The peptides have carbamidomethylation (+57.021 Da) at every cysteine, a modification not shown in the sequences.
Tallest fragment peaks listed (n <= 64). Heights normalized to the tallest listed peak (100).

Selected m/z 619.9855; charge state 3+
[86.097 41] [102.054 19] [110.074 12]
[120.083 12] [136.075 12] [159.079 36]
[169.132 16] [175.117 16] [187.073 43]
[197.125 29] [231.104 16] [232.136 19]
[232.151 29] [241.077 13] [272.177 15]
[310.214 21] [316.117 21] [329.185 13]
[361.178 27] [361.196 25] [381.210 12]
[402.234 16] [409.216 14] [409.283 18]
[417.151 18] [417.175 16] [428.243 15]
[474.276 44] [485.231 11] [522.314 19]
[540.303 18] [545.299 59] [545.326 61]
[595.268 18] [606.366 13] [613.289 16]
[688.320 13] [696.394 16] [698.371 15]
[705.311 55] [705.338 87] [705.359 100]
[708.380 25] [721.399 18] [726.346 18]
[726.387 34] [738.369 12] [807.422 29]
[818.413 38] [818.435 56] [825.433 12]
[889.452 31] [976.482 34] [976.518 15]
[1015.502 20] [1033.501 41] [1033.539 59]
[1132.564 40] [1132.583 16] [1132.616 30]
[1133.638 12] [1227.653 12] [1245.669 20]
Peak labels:
705.338 y6
545.299 y5
474.276 y4
187.073 b2
86.097 imm(L/I)
1033.501 y10
818.413 y7
159.079 a2
976.482 y9
889.452 y8
807.422 b8-H2O
361.178 y3
310.214 int(PVI)
316.117 b3
1015.502 y10-H2O
1245.669 y12
102.054 imm(E)
232.136 y2
721.399 y14^2
595.268 b6-H2O
409.283 int(PVIV)
1132.583 y11
613.289 b6
175.117 y1
688.320 y6-NH3
825.433 b8
1227.653 y12-H2O
First choice: GEETPVIVGSALCALEGR, confident, 99%
Modified residues: only the fixed ones
Elemental formula: C78H132N22O28S
Calculated mass: 1856.9302 Da
Mass error: +2.4 ppm
Backbone bonds with an ion: 15 of 17
Protein: Elongation factor Tu, mitochondrial (TUFM, P49411)
Position in protein: 213-230
Protein's organism: Homo sapiens
Measured neutral mass: 1856.935 Da

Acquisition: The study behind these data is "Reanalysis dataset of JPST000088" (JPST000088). Biological source: Homo sapiens. The digesting enzyme was trypsin. Acquisition was done on TripleTOF 5600.